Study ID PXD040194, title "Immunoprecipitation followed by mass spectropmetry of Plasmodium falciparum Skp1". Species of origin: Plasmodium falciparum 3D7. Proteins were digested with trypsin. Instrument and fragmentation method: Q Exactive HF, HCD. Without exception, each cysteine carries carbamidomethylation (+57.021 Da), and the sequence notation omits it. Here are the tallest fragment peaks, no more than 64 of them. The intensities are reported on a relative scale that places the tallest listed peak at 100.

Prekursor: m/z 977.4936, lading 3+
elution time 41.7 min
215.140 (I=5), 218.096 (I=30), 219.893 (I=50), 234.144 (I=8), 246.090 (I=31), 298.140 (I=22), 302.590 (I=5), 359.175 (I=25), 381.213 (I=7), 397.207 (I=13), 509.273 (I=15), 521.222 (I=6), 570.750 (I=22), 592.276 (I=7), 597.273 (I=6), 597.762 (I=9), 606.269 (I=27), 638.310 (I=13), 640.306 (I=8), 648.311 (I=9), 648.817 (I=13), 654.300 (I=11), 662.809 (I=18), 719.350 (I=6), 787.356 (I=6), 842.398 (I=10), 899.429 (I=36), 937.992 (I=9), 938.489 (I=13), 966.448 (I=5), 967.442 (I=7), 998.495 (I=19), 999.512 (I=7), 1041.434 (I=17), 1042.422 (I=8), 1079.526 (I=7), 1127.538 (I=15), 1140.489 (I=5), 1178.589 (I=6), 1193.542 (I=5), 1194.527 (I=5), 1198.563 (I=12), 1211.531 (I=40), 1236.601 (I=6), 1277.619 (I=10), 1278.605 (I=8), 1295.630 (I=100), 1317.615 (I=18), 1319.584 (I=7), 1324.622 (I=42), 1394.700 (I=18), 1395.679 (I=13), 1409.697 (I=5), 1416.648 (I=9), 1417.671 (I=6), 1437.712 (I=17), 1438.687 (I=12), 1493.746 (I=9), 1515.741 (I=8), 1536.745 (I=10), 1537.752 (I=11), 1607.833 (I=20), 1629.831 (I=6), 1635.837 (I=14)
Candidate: NMITGTSQADVALLVVPAEVGGFEGAFSK plus a sodium ion in place of a proton (+21.982 Da), site not determined
ID confidence: highly likely, 90%
Precursor neutral mass: 2929.459 Da
Assigned peaks:
* 215.140 = IT internal
* 218.096 = a2
* 234.144 = y2
* 246.090 = b2
* 298.140 = PAE internal
* 359.175 = b3
* 381.213 = y3
* 397.207 = VPAE internal
* 509.273 = y5
* 638.310 = y6
* 648.311 = y13 2+
* 648.817 = y13 2+ M+1
* 842.398 = y8
* 899.429 = y9
* 998.495 = y10
* 1041.434 = b10
* 1127.538 = y11
* 1140.489 = b11
* 1193.542 = b12-H2O
* 1194.527 = b12-NH3
* 1198.563 = y12
* 1211.531 = b12
* 1277.619 = y13-H2O
* 1278.605 = y13-NH3
* 1295.630 = y13
* 1324.622 = b13
* 1394.700 = y14
* 1409.697 = a14
* 1437.712 = b14
* 1493.746 = y15
* 1536.745 = b15
* 1537.752 = b15 M+1
* 1607.833 = a16
* 1635.837 = b16